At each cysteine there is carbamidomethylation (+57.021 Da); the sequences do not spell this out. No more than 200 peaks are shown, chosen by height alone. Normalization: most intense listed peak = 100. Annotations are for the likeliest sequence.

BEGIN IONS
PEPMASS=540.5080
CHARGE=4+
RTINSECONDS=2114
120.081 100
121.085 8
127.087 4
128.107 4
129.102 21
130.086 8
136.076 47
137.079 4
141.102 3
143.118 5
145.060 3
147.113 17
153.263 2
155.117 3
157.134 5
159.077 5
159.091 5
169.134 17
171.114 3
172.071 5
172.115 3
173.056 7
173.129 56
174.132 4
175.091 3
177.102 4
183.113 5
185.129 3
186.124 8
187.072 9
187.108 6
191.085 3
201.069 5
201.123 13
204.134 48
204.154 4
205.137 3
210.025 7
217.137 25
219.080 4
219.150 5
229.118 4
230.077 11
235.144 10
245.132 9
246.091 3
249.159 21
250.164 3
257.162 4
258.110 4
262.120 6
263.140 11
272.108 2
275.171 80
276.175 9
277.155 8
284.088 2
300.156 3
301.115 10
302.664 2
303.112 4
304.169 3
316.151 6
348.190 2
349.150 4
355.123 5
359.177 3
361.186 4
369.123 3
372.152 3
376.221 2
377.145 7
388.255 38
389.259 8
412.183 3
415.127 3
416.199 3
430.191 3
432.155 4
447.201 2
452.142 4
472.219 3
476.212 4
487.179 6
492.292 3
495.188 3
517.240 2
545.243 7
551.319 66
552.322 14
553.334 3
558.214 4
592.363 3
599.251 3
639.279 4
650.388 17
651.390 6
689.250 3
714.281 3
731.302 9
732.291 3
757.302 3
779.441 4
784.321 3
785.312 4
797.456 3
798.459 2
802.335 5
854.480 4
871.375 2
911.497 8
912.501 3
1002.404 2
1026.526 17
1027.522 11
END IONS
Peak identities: 120.081 = imm. F; 121.085 = imm. F isotope; 129.102 = y1-H2O; 130.086 = y1-NH3; 136.076 = imm. Y; 137.079 = imm. Y isotope; 145.060 = internal-DG-CO; 147.113 = y1; 157.134 = internal-IA-CO; 159.077 = internal-GE-CO; 172.071 = internal-NG; 173.056 = internal-DG; 173.129 = internal-SL-CO; 174.132 = internal-SL-CO isotope; 183.113 = internal-SL-H2O; 185.129 = internal-IA; 186.124 = y2-H2O; 187.072 = internal-GE; 187.108 = y2-NH3; 191.085 = internal-MS-CO; 201.069 = internal-MS-H2O; 201.123 = internal-SL; 204.134 = y2; 205.137 = y2 isotope; 217.137 = a2; 219.080 = internal-MS; 229.118 = internal-LD; 230.077 = internal-DGG; 235.144 = internal-VY-CO; 245.132 = b2; 246.091 = internal-MN; 249.159 = internal-YI-CO; 250.164 = internal-YI-CO isotope; 257.162 = y3-H2O; 258.110 = internal-GEA; 262.120 = internal-GGF; 263.140 = internal-VY; 275.171 = y3; 276.175 = y3 isotope; 277.155 = internal-YI; 301.115 = internal-NGE; 303.112 = internal-MNG; 316.151 = internal-SLD; 348.190 = internal-YIA; 359.177 = b3; 361.186 = internal-GGFV; 372.152 = internal-NGEA; 376.221 = internal-VYI; 377.145 = internal-DGGF; 388.255 = y4; 389.259 = y4 isotope; 416.199 = b4; 432.155 = internal-MNGE; 517.240 = a5; 545.243 = b5; 551.319 = y5; 552.322 = y5 isotope; 599.251 = b6-NH3; 650.388 = y6; 651.390 = y6 isotope; 714.281 = b7-NH3; 731.302 = b7; 784.321 = b8-H2O; 785.312 = b8-NH3; 797.456 = y7; 798.459 = y7 isotope; 802.335 = b8; 854.480 = y8; 911.497 = y9; 912.501 = y9 isotope; 1002.404 = b10-H2O; 1026.526 = y10; 1027.522 = y10 isotope
Likeliest peptide: IMNGEADAMSLDGGFVYIAGK 0.99
PTMs: none; Elemental formula: C94H147N23O31S2; Calculated monoisotopic mass: 2158.0075 Da; Error: -2.1 ppm; Bonds covered: 16 of 20; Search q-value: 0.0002; Protein match: Serotransferrin (TF, P02787); Residues: 400-420; Organism: Homo sapiens; Order taken from the database: I1-M2, A6-D7, M9-L11

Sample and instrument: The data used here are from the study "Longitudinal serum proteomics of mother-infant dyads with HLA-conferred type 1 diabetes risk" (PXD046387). The biological source of the sample is Homo sapiens. Serum proteomes were profiled longitudinally in mother-infant dyads with HLA-conferred type 1 diabetes susceptibility, where infants were weaned to extensively hydrolyzed or regular infant formula. Maternal samples were taken in pregnancy, at delivery and postpartum, and infant samples from cord blood onward, to study feeding effects, dyad correlations and perinatal and age-related changes. Conditions of this sample: material: serum; clinical group: HLA-conferred type 1 diabetes risk; time: time of delivery. The proteins underwent trypsin digestion. These are HCD spectra acquired on Q Exactive HF.